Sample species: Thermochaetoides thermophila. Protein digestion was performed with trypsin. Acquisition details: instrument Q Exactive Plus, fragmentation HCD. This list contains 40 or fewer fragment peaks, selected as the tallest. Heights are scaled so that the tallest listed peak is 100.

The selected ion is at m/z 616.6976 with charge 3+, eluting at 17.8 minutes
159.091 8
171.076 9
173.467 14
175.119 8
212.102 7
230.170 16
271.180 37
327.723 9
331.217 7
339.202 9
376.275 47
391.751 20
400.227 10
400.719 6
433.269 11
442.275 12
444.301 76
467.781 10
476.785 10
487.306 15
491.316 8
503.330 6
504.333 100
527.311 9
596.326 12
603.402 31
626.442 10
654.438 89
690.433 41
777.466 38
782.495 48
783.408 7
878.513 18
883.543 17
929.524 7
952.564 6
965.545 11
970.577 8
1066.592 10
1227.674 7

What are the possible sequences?
[TMT6plex]-TIPIQTSTSSVQK[TMT6plex] [near certain, 99%]

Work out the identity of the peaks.
230.170 (tag ion), 331.217 (b1), 339.202 (internal-PIQ), 376.275 (y1), 444.301 (b2), 487.306 (y2-NH3), 504.333 (y2), 603.402 (y3), 626.442 (a4), 654.438 (b4), 690.433 (y4), 777.466 (y5), 782.495 (b5), 878.513 (y6), 883.543 (b6), 952.564 (b7-H2O), 965.545 (y7), 970.577 (b7), 1066.592 (y8), 1227.674 (b10-H2O)

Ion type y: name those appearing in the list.
y1, y2, y3, y4, y5, y6, y7 and y8.

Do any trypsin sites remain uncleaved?
Missed sites: 0.

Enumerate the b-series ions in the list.
b1, b2, b4, b5, b6 and b7.

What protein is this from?
Pyrimidine-specific carbamoyl phosphate synthase-aspartate carbamoyl transferase (CTHT_0032600, G0S583, Chaetomium thermophilum), residues 2020 to 2032.